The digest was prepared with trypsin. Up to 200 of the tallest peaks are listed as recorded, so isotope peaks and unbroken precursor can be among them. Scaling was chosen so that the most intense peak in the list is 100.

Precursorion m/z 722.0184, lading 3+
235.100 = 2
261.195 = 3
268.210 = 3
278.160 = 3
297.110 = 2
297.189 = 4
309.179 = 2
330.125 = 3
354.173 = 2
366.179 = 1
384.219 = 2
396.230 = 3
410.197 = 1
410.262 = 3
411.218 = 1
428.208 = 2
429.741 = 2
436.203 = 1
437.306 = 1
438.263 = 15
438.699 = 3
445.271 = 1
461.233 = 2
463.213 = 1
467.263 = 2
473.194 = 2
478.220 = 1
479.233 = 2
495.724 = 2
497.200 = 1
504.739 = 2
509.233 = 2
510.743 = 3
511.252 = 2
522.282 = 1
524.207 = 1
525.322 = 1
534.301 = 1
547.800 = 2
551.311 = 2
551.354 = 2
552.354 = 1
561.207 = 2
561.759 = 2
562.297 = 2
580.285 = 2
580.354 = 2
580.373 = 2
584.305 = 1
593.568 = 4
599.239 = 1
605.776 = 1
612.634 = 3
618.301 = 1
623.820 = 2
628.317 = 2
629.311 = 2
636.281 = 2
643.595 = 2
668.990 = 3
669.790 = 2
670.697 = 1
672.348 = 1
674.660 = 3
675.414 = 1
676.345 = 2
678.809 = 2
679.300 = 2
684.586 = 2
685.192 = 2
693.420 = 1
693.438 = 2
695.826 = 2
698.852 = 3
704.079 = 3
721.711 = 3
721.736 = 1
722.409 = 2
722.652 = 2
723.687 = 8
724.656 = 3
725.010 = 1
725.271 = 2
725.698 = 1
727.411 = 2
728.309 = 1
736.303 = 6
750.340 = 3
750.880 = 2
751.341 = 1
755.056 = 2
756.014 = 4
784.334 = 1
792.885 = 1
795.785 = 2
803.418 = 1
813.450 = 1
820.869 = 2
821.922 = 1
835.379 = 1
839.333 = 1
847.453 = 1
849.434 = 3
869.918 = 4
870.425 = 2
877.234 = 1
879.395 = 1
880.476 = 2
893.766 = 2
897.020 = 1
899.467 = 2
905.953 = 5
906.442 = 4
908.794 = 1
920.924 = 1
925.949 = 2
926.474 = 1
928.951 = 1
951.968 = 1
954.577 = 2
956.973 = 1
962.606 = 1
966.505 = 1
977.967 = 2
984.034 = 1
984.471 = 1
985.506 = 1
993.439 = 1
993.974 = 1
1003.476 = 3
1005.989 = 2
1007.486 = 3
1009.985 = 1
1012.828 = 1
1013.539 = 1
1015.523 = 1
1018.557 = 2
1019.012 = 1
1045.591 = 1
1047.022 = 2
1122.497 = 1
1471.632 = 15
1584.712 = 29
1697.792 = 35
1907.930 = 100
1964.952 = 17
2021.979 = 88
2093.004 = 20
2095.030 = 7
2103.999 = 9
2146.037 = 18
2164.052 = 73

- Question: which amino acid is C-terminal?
  It is lysine (K).

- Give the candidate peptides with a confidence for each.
  AAGGPILLDFSDKENISC[Carbamidomethyl]EK
Posterior probability: 99%

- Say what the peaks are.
  b5	354.173
b6	467.263
y8-NH3++	495.724
a7	552.354
y9++	561.759
b7	580.354
y5-H2O	618.301
y11-H2O++	669.790
b8-H2O	675.414
y11++	678.809
b8	693.438
b14-H2O++	698.852
y6	750.340
y6 isotope	751.341
y13-NH3++	784.334
y7	879.395
y15++	905.953
y8	1007.486
y19++	1047.022
y9	1122.497
y12	1471.632
y13	1584.712
y14	1697.792
y16	1907.930
y17	1964.952
y18	2021.979
y19	2093.004
p	2164.052

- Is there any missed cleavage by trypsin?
  1, after K13.

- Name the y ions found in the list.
  y6, y7, y8, y9, y11, y12, y13, y14, y15, y16, y17, y18 and y19.